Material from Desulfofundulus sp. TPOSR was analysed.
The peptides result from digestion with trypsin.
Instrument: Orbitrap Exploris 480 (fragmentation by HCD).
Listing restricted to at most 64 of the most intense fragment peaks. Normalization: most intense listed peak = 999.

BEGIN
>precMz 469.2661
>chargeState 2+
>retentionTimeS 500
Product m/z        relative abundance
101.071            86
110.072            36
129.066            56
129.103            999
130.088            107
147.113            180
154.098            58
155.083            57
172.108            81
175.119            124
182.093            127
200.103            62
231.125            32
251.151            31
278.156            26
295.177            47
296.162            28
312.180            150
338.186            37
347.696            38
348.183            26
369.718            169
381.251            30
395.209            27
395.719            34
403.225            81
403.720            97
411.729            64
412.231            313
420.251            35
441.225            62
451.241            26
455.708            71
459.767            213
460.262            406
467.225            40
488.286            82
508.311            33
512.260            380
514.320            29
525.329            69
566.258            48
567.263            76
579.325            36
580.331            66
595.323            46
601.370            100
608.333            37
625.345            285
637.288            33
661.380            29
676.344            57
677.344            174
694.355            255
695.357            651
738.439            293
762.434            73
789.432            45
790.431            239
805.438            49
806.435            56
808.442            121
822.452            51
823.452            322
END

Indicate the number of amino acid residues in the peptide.
The peptide is 8 residues long.

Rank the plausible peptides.
  QALIAEHR, 0.99

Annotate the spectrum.
m/z 175.119: y1
m/z 312.180: y2
m/z 441.225: y3
m/z 512.260: y4
m/z 625.345: y5
m/z 738.439: y6
m/z 369.718: y6 2+
m/z 200.103: b2
m/z 182.093: b2-H2O
m/z 295.177: b3-H2O
m/z 296.162: b3-NH3
m/z 101.071: a1
m/z 172.108: a2
m/z 460.262: parent-H2O 2+
m/z 110.072: imm(H)
Probable second peptide in the scan: LKDRFEK, 2+, precursor 468.27. Ions: y1 147.113, y4 579.325, y5 694.355, b6 789.432, y6 822.452